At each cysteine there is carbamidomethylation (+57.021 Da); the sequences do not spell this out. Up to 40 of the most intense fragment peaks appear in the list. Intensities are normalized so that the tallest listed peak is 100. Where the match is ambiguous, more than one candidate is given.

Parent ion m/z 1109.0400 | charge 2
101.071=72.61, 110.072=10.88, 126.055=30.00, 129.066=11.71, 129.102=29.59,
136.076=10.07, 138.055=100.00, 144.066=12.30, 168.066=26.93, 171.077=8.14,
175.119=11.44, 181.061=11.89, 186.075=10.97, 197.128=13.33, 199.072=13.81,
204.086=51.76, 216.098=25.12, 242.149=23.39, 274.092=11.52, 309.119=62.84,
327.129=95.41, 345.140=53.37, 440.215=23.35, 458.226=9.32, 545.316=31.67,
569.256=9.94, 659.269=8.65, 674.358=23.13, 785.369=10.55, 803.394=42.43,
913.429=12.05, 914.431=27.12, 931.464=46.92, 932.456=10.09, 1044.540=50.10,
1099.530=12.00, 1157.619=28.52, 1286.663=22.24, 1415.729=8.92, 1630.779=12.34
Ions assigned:
y4: 545.316
y5: 674.358
y6: 803.394
y7: 931.464
y8: 1044.540
y9: 1157.619
y10: 1286.663
y13: 1630.779
b3: 345.140
b4: 458.226
y1-18: 129.102
y7-17: 914.431
b2-18: 199.072
b3-18: 327.129
b4-18: 440.215
b5-17: 569.256
precursor-18(2+): 1099.530
int(SQ): 216.098
int(QL): 242.149
Q immonium: 101.071
First choice: ESQLQDTQELLQEENRQK picked at isotope +1
Estimated probability: 50%
Other possibilities: ESQLQ(deam)DTQELLQEENRQK (prob. 35%)

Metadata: The sample analysed here came from Homo sapiens. Sample details: material: primary fibroblasts; treatment: interleukin 1-beta; extract: cytoplasmic fraction; method: Q Exactive, data-dependent, label-free. Ions fragmented via HCD.